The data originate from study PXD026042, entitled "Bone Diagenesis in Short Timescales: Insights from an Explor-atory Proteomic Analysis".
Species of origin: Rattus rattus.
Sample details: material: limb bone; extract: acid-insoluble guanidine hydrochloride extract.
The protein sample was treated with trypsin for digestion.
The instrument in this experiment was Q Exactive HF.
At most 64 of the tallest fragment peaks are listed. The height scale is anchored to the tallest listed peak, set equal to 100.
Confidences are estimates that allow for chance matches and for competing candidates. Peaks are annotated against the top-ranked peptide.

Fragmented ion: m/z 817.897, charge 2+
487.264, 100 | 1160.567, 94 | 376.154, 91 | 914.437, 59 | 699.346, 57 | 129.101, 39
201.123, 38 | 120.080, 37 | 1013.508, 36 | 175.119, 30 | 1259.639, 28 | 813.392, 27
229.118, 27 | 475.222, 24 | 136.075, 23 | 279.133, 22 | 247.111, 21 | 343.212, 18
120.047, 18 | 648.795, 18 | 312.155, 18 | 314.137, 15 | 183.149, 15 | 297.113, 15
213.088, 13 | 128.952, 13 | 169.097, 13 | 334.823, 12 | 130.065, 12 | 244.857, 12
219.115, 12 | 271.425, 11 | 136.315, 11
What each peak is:
* 175.119 = y1 +R
* 343.212 = y3 +PA
* 487.264 = y5 +GS
* 699.346 = y7 +PD
* 813.392 = y8 +N
* 914.437 = y9 +T
* 1013.508 = y10 +V
* 1160.567 = y11 +F
* 1259.639 = y12 +V
* 229.118 = b2 +DL
* 376.154 = b3 +M[Oxidation]
* 475.222 = b4 +V
* 312.155 = b3-CH4SO
* 201.123 = a2
* 169.097 = int(PA)
* 213.088 = int(PD)
* 219.115 = int(M[Oxidation]V-CO)
* 247.111 = int(M[Oxidation]V)
* 120.080 = imm(F)
Proposed peptides: {"DLM[Oxidation]VFVTNPDGSPAR": "very high, 99%"}
Chemical formula: C70H111N19O24S; Explained intensity: 76%; Source protein: Complement C3 (C3, P01026); Residues: 371-385; Observed mass: 1633.779 Da; Residues whose order the peaks leave open: D1-L2, P9-D10, G11-S12, P13-A14